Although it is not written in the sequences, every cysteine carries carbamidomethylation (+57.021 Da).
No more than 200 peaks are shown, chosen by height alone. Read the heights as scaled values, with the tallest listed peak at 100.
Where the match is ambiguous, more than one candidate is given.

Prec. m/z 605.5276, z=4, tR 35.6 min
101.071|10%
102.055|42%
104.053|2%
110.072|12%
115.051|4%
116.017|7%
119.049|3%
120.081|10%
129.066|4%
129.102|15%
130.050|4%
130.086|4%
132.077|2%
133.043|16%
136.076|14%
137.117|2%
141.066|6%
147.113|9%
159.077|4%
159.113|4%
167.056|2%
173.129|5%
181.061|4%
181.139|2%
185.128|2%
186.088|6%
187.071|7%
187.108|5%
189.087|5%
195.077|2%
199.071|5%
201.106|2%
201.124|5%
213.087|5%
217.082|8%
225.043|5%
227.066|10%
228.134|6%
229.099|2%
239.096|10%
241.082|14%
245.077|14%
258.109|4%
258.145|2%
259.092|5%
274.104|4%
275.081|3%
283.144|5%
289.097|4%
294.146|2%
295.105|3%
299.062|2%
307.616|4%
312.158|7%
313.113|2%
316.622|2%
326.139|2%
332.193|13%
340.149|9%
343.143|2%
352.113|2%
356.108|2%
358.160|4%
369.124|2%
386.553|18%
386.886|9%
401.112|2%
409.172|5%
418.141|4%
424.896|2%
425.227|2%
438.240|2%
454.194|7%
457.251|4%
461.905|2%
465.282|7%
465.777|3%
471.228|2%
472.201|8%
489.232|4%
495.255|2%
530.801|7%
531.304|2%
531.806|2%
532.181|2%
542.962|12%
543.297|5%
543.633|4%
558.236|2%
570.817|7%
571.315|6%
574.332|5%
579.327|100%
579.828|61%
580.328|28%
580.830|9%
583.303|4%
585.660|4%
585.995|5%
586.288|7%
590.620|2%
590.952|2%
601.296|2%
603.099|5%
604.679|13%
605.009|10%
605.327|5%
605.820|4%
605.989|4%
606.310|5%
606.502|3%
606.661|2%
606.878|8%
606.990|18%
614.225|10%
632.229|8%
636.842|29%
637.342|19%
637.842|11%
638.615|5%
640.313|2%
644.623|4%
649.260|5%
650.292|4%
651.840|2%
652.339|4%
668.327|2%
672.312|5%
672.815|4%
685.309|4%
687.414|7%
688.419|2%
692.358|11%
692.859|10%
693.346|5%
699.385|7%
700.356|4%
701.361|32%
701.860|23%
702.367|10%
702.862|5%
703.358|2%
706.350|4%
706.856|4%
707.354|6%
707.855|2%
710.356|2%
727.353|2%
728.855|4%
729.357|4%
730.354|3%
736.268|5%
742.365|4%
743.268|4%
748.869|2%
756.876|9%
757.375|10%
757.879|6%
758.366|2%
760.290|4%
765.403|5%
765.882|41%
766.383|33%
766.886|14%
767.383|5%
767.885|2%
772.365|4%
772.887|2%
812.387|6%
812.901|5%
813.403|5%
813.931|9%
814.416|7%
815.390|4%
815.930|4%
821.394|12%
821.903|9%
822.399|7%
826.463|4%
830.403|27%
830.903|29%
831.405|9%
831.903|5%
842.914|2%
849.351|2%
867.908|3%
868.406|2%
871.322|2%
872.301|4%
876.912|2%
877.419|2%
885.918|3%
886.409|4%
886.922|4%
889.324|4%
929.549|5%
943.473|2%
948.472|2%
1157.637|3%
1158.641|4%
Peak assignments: 465.282 [y8 2+] | 530.801 [y9 2+] | 1157.637 [y10] | 579.327 [y10 2+] | 386.553 [y10 3+] | 636.842 [y11 2+] | 424.896 [y11 3+] | 701.361 [y12 2+] | 765.882 [y13 2+] | 830.403 [y14 2+] | 245.077 [b2] | 358.160 [b3] | 472.201 [b4] | 632.229 [b5] | 760.290 [b6] | 889.324 [b7] | 570.817 [y10-NH3 2+] | 692.358 [y12-H2O 2+] | 756.876 [y13-H2O 2+] | 757.375 [y13-NH3 2+] | 821.394 [y14-H2O 2+] | 885.918 [y15-NH3 2+] | 227.066 [b2-H2O] | 340.149 [b3-H2O] | 454.194 [b4-H2O] | 614.225 [b5-H2O] | 743.268 [b6-NH3] | 871.322 [b7-H2O] | 872.301 [b7-NH3] | 102.055 [a1] | 217.082 [a2] | 104.053 [imm(M)] | 133.043 [imm(C(cam))] | 386.886 [y10 3+ isotope] | 425.227 [y11 3+ isotope] | 531.304 [y9 2+ isotope] | 531.806 [y9 2+ 2nd isotope] | 571.315 [y10-NH3 2+ isotope] | 579.828 [y10 2+ isotope] | 580.328 [y10 2+ 2nd isotope] | 580.830 [y10 2+ 3rd isotope] | 637.342 [y11 2+ isotope] | 637.842 [y11 2+ 2nd isotope] | 692.859 [y12-H2O 2+ isotope] | 701.860 [y12 2+ isotope] | 702.367 [y12 2+ 2nd isotope] | 757.879 [y13-NH3 2+ isotope] | 766.383 [y13 2+ isotope] | 766.886 [y13 2+ 2nd isotope] | 767.383 [y13 2+ 3rd isotope] | 821.903 [y14-H2O 2+ isotope] | 822.399 [y14-H2O 2+ 2nd isotope] | 830.903 [y14 2+ isotope] | 831.405 [y14 2+ 2nd isotope] | 831.903 [y14 2+ 3rd isotope] | 1158.641 [y10 isotope]
Sequence: EDLNCQEEEDPMN(deam)KLKGQKI
How sure: 60%
Next best: EDLNCQEEEDPMNKLKGQ(deam)KI, probability 30%
These differ only in where the modification sits.
Measured neutral mass: 2418.081 Da

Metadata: organism=Homo sapiens. Sample conditions: strain: Jurkat; extract: K-GG peptide immunoprecipitation; method: SILAC triple labelling (light/medium/heavy), basic reversed-phase fractionation; fraction: basic reversed-phase fraction 1. Acquired with HCD fragmentation.